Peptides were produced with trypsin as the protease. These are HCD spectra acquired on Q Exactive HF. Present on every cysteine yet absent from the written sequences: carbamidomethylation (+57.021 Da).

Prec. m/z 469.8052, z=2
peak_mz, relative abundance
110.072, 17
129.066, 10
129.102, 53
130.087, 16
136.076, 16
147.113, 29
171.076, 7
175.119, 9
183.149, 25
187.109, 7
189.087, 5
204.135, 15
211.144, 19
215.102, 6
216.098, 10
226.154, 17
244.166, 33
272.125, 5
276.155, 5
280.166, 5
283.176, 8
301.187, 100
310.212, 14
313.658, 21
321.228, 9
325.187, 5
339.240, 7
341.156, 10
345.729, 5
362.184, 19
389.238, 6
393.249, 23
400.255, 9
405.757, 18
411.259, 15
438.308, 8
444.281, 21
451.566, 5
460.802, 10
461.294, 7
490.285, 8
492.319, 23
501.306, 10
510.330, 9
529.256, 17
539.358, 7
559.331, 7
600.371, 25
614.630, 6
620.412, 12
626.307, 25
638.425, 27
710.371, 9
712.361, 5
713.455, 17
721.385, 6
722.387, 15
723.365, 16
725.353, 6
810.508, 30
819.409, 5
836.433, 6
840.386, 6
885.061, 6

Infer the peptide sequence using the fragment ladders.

The 2+ precursor ion, m/z 469.8052, has neutral mass 937.596 Da.

With water plus a proton (19.018) as the starting point, the y ladder from the C-terminus reads:
y1 147.113: +128.095 = K
y2 204.135: +57.022 = G
y3 301.187: +97.052 = P
y4 400.255: +99.068 = V
y5 501.306: +101.051 = T
y6 600.371: +99.065 = V
y7 713.455: +113.084 = L/I
y8 810.508: +97.053 = P
From the final y ion to the full peptide (MH+): 128.10 = K

The b-ion series, read from the N-terminus, with a start of 1.007 (one proton):
b2 226.154: +225.147 = a gap that could be K + P
b3 339.240: +113.086 = L/I
b4 438.308: +99.068 = V
b5 539.358: +101.050 = T
b6 638.425: +99.067 = V
Delta (MH+ - H2O - last b): 282.17 = an unread stretch

The peptide KPIVTVPGK is the match, with a theoretical mass of 937.596 Da. The ladders do not distinguish L from I.

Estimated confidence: 99%
Annotated peaks: {"129.102": "y1-H2O", "130.087": "y1-NH3", "147.113": "y1", "187.109": "y2-NH3", "204.135": "y2", "211.144": "b4-NH3(2+)", "226.154": "b2", "283.176": "y3-H2O", "301.187": "y3", "310.212": "internal PIV", "321.228": "b3-H2O", "339.240": "b3", "400.255": "y4", "405.757": "y8(2+)", "411.259": "internal PIVT", "438.308": "b4", "460.802": "prec-H2O(2+)", "461.294": "prec-NH3(2+)", "501.306": "y5", "510.330": "internal PIVTV", "539.358": "b5", "600.371": "y6", "620.412": "b6-H2O", "638.425": "b6", "713.455": "y7", "810.508": "y8"}